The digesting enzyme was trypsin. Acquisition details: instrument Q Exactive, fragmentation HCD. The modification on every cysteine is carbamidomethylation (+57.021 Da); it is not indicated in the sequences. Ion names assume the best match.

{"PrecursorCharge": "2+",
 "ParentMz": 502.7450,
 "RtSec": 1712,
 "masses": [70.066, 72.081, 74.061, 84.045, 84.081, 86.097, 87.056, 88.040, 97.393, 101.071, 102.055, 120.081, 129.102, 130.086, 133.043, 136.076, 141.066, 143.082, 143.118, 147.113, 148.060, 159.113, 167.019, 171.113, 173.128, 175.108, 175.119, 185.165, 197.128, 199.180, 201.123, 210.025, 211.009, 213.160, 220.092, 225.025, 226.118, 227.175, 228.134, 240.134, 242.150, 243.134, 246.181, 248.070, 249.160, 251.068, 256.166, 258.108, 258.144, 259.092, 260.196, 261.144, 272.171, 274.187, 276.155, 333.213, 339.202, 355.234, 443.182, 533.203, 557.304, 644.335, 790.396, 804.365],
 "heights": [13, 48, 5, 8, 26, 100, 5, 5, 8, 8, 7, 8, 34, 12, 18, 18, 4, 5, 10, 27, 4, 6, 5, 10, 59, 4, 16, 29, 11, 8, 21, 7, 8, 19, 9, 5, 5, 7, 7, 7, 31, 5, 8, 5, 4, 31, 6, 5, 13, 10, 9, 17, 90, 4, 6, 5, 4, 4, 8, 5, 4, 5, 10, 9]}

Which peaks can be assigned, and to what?
86.10 → L/I immonium
272.17 → y2
173.13 → a2
72.08 → V immonium
201.12 → b2
133.04 → C(cam) immonium
175.12 → y1
70.07 → P immonium
258.14 → internal SGI
143.12 → internal GI-CO
171.11 → internal GI
804.37 → y7
240.13 → internal SGI-H2O
248.07 → internal CS
74.06 → a1
644.34 → y6
88.04 → D immonium
557.30 → y5

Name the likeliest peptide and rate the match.
TVCSGIDPR (prob. 98%)

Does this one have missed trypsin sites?
It has none.